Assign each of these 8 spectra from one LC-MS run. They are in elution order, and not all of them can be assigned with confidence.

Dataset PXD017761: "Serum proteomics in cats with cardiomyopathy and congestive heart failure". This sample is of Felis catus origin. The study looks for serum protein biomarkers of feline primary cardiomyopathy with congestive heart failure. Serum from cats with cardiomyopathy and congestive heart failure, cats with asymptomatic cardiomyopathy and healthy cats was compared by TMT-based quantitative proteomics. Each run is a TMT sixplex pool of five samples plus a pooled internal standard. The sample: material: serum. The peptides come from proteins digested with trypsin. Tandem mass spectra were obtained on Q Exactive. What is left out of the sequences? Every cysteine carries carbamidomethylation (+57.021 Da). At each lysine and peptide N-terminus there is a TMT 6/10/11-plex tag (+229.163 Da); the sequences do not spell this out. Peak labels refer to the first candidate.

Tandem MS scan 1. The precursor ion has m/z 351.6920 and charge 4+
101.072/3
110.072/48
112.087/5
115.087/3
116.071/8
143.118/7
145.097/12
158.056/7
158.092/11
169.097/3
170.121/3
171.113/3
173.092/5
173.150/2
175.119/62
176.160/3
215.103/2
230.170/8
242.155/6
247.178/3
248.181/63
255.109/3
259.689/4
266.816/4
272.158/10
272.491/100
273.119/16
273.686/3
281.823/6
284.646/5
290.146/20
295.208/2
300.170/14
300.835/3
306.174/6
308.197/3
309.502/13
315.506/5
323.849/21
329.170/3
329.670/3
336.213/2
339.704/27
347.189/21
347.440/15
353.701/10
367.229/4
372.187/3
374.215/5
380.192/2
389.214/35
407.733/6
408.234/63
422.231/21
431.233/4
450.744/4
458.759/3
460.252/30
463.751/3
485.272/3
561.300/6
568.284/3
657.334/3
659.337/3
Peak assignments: -
What it could be: no confident match

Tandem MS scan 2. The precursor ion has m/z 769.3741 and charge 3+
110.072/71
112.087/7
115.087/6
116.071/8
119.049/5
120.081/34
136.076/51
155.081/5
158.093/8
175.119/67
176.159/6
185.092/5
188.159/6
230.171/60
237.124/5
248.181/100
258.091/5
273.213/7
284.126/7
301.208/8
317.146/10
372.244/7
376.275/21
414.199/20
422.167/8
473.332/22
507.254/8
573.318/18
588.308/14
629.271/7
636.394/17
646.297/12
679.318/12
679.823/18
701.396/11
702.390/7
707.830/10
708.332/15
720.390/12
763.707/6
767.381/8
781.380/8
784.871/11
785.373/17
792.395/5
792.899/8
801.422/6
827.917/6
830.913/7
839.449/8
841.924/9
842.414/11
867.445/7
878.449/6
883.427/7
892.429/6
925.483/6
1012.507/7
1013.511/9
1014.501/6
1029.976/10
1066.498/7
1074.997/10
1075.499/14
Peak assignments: -
What it could be: no peptide assigned

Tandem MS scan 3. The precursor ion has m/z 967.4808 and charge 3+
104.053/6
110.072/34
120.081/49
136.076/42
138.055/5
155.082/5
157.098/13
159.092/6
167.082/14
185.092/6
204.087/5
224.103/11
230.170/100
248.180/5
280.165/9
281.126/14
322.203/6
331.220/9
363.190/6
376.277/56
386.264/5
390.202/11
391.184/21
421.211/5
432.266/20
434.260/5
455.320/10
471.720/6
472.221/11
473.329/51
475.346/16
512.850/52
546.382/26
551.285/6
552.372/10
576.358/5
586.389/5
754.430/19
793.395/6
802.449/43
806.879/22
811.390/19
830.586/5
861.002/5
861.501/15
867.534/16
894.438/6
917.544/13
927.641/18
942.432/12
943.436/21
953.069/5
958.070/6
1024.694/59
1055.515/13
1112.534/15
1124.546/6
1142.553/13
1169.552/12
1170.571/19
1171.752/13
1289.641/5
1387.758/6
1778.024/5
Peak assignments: -
What it could be: not identified

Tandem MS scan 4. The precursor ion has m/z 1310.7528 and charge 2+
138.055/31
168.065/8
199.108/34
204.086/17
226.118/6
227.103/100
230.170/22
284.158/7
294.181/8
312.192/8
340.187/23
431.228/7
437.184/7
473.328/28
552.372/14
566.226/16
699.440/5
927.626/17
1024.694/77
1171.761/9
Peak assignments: -
What it could be: none found

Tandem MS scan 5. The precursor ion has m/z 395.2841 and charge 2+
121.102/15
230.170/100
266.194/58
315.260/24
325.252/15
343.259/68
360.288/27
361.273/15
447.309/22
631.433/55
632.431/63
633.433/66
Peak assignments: -
What it could be: unidentified

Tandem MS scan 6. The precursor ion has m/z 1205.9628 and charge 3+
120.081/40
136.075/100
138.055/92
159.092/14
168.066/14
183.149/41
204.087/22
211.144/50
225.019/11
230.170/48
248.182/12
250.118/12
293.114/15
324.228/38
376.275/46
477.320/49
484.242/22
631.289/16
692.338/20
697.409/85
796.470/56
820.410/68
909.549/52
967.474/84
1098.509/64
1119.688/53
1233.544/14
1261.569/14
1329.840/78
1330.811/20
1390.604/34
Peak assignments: y1 at 376.275; y2 at 477.320; y4 at 697.409; y5 at 796.470; y6 at 909.549; y8 at 1119.688; y10 at 1329.840; b4 at 692.338; b5 at 820.410; b6 at 967.474; b7 at 1098.509; b8 at 1261.569; b9 at 1390.604; int(PL-CO) at 183.149; int(PL) at 211.144; int(YE) at 293.114; int(LPL) at 324.228; imm F at 120.081; imm Y at 136.075; cleaved tag at 230.170
What it could be:
1) DFAEQFMYEYSINYGQAPLPLLVGYTK: 0.90

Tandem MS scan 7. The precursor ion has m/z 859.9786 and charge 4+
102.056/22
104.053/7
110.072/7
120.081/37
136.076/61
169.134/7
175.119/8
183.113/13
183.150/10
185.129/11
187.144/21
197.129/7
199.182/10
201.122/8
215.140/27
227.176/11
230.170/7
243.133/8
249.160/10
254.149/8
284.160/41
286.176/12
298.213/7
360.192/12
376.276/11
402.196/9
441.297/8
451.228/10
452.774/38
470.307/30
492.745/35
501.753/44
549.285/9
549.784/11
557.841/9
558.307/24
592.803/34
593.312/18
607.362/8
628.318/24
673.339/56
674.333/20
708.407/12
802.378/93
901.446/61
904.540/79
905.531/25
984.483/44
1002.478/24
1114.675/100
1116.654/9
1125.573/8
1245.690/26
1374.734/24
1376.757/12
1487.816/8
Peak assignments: -
What it could be: no peptide assigned
Part of the spectrum fits: GGVDDEVTLSAYITIALLEMPLPVTHPVVR, 4+, precursor 859.47. Ions: y1 at 175.119; y4 at 470.307; b4 at 558.307; b5 at 673.339; b6 at 802.378; b7 at 901.446; y8 at 904.540; y10 at 1114.675

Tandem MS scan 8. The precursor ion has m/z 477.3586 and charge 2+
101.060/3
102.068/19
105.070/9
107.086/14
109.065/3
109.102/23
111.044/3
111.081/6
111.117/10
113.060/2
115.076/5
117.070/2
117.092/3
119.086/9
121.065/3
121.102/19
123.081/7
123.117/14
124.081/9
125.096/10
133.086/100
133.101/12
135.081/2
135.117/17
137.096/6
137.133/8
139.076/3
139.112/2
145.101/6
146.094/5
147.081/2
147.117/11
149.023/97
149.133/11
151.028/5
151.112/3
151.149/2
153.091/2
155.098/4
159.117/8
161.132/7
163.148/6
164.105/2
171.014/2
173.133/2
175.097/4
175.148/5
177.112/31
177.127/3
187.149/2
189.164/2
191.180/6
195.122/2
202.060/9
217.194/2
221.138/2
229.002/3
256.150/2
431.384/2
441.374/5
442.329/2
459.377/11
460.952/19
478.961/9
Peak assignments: -
What it could be: no peptide assigned